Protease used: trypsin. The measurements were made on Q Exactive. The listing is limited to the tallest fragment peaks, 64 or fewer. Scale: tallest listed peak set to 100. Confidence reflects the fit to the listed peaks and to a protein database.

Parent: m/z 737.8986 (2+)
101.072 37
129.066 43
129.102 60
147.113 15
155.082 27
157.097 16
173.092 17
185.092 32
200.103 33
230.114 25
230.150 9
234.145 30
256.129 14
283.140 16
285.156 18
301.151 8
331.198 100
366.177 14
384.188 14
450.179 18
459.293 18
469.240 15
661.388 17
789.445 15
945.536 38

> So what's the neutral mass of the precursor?
It is 1473.783 Da, since (m/z − 1.00728) × 2 gives that value.

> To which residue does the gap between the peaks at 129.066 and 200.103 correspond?
The match is alanine (A): gap 71.037, residue mass 71.037.

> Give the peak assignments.
* 147.11 = y1 +K
* 234.15 = y2 +S
* 331.20 = y3 +P
* 459.29 = y4 +K
* 661.39 = y6 +TT
* 789.45 = y7 +Q
* 945.54 = y9 +GV
* 129.07 = b2 +GA
* 200.10 = b3 +A
* 301.15 = b4 +T
* 129.10 = y1-H2O
* 283.14 = b4-H2O
* 384.19 = b5-H2O
* 101.07 = a2
* 155.08 = int(AT-H2O)
* 157.10 = int(GV)
* 173.09 = int(AT)
* 185.09 = int(PS)
* 230.11 = int(TQ)
* 230.15 = int(TK)
* 285.16 = int(QGV)

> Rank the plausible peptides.
GAATTQGVQTTKPSK, near certain, 99%

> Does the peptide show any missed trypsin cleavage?
It has none.